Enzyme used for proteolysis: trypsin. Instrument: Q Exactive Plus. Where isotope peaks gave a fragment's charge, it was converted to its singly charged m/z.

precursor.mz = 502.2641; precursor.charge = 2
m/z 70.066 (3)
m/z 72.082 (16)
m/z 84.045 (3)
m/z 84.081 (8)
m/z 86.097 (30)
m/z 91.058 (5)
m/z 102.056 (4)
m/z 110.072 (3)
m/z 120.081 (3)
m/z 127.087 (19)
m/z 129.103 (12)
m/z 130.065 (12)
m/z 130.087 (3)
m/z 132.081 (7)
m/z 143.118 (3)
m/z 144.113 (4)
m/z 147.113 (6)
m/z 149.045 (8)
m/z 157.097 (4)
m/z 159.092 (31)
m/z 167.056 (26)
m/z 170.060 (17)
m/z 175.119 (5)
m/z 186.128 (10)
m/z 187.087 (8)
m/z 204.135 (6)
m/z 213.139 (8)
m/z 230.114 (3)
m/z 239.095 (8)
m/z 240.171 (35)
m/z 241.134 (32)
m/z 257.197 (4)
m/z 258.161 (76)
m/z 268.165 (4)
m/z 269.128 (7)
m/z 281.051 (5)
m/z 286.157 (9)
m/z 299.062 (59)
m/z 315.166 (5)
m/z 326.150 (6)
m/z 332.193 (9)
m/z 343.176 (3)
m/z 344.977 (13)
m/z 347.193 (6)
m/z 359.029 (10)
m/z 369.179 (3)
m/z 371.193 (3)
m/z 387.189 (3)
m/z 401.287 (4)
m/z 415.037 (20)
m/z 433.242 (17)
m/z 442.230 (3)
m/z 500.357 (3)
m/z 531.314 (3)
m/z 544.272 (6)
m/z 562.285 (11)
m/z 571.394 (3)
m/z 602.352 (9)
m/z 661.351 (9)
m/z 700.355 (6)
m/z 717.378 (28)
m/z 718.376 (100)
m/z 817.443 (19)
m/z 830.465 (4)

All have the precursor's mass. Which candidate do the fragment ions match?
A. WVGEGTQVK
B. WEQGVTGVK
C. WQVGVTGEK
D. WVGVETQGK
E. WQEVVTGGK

Candidate D.

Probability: 99%
Marked peaks: 718.376: y7, 258.161: a2, 159.092: imm(W), 817.443: y8, 433.242: y4, 72.082: imm(V), 129.103: y1-H2O, 562.285: y5, 332.193: y3, 661.351: y6, 286.157: b2, 84.081: imm(K-NH3), 204.135: y2, 147.113: y1, 544.272: y5-H2O, 315.166: y3-NH3, 102.056: imm(E), 157.097: VG internal, 84.045: imm(E-H2O), 343.176: b3, 387.189: GVET internal, 130.087: y1-NH3, 230.114: TQ internal